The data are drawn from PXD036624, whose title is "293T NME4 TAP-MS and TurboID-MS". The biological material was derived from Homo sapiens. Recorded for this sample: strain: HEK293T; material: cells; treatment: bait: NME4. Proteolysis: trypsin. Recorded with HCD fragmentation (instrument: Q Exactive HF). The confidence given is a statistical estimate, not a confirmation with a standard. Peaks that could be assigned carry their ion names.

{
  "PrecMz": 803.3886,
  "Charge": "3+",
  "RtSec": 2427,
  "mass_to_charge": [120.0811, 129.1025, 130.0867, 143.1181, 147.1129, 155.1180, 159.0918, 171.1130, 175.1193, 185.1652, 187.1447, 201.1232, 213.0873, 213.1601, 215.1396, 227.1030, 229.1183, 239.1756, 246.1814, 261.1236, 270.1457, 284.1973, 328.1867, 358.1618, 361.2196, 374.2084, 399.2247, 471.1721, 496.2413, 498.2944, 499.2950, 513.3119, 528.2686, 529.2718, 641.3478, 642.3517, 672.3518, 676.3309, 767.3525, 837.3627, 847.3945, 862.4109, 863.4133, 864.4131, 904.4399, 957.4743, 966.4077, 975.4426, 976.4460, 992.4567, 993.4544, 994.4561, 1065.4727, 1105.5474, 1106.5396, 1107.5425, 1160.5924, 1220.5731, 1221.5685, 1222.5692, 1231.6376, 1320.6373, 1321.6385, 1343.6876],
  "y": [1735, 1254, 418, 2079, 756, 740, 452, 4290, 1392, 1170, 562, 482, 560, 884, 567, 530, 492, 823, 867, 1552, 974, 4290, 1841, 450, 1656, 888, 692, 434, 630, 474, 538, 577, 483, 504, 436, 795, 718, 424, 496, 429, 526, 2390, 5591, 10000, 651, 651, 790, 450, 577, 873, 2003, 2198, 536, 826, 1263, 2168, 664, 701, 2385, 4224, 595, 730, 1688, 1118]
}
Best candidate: unknown
Neutral mass: 2407.144 Da